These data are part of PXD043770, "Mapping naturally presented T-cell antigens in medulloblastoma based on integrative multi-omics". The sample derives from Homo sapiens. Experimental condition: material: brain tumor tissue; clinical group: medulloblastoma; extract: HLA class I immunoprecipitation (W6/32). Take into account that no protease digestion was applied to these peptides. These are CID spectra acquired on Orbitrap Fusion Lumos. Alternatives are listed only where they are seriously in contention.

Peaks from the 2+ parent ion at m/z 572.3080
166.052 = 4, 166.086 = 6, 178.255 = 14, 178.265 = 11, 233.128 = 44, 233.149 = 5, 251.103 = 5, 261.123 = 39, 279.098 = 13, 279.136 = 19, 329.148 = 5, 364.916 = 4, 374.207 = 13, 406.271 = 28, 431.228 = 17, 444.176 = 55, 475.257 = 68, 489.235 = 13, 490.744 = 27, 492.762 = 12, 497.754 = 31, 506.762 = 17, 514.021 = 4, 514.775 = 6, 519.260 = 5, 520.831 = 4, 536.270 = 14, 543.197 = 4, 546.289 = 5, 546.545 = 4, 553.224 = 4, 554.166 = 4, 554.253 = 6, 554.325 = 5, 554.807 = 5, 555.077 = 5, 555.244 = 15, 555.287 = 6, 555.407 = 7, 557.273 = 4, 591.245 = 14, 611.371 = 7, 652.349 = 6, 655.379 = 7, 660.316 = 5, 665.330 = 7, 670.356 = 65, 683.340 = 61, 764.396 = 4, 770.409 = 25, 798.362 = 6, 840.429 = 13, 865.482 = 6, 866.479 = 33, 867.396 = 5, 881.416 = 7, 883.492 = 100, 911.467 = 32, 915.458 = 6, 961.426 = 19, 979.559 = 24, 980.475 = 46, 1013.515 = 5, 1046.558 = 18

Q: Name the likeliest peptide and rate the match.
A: PYLDKFFTL
Posterior probability: 0.99
Competing matches: none

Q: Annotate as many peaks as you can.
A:
ion	m/z
y2+	233.15
y5+	655.38
y6+	770.41
y7+	883.49
y8+	1046.56
b2+	261.12
b3+	374.21
b4+	489.24
b6+	764.40
b7+	911.47
b8++	506.76
y7-H2O+	865.48
y8-H2O++	514.78
b8-H2O++	497.75
a2+	233.13